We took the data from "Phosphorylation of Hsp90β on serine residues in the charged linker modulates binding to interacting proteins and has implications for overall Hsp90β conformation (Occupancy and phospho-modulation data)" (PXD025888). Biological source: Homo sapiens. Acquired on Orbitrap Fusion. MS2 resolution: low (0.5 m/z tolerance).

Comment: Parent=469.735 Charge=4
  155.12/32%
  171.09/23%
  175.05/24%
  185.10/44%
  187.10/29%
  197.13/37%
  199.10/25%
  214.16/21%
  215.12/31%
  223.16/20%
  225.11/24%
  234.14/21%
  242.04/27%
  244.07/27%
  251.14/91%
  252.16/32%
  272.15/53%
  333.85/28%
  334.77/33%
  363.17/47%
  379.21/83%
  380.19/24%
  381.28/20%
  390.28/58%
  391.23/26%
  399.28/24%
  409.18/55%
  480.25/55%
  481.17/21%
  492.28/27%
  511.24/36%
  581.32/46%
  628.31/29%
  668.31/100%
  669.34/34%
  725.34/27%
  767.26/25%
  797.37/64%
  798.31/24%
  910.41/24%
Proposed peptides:
1. LHQLSGSDQLESTAHSR(+10) - 99%
Modifications: a heavy SILAC label on R17; Chemical formula: C70[13C]6H124N22[15N]4O29; Calculated monoisotopic mass: 1874.9110 Da; Share of listed intensity explained: 58%; Backbone bonds with an ion: 11 of 16; Protein: C-Jun-amino-terminal kinase-interacting protein 4 (SPAG9, O60271); Residues: 179-195; Species: Homo sapiens; Order not shown by the fragments: L1-H2, S5-Q9
Marked peaks:
185.10,y1
223.16,a2
251.14,b2
272.15,y2
334.77,y6++
379.21,b3
380.19,b3 13C
399.28,y7++
409.18,y3
480.25,y4
481.17,y4 13C
492.28,b4
581.32,y5
668.31,y6
669.34,y6 13C
725.34,b14-H2O++
797.37,y7
798.31,y7 13C
910.41,y8